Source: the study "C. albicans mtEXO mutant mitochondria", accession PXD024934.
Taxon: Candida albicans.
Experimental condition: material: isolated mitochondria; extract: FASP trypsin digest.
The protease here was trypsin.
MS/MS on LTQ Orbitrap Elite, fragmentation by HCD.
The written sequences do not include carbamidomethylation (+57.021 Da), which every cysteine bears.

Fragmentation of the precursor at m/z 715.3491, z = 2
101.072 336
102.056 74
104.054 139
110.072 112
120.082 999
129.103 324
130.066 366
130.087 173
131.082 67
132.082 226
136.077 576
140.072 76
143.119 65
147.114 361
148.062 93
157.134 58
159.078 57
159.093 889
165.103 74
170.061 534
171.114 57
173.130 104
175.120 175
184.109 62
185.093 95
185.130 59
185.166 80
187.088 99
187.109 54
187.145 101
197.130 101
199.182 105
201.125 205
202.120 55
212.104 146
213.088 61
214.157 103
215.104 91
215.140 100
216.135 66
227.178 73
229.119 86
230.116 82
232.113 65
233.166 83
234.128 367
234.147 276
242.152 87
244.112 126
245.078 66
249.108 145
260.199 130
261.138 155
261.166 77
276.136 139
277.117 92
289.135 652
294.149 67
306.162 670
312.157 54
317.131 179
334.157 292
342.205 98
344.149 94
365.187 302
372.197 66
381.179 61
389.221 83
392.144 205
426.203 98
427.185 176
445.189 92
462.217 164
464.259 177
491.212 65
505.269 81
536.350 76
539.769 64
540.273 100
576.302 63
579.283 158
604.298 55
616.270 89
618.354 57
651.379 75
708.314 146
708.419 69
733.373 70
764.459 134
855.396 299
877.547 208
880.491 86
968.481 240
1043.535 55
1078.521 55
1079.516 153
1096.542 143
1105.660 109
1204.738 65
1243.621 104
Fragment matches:
* 147.114 = y1
* 234.147 = y2
* 365.187 = y3
* 464.259 = y4
* 579.283 = y5
* 855.396 = y7
* 968.481 = y8
* 1096.542 = y9
* 1243.621 = y10
* 334.157 = b2
* 462.217 = b3
* 129.103 = y1-H2O
* 130.087 = y1-NH3
* 216.135 = y2-H2O
* 1078.521 = y9-H2O
* 1079.516 = y9-NH3
* 539.769 = y9-H2O(2+)
* 445.189 = b3-NH3
* 306.162 = a2
* 344.149 = EDV internal
* 389.221 = FQL internal
* 101.072 = immonium Q
* 102.056 = immonium E
* 104.054 = immonium M
* 120.082 = immonium F
* 159.093 = immonium W
Candidate: WFQLFEDVMSK - 0.99
Mods: none; Monoisotopic mass: 1428.6748 Da; Mass error: +6.2 ppm; Matched intensity: 42%; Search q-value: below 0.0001; Source protein: D-arabinono-1,4-lactone oxidase (ALO1, O93852); Measured neutral mass: 1428.684 Da; Residues the ladder does not order: F5-E6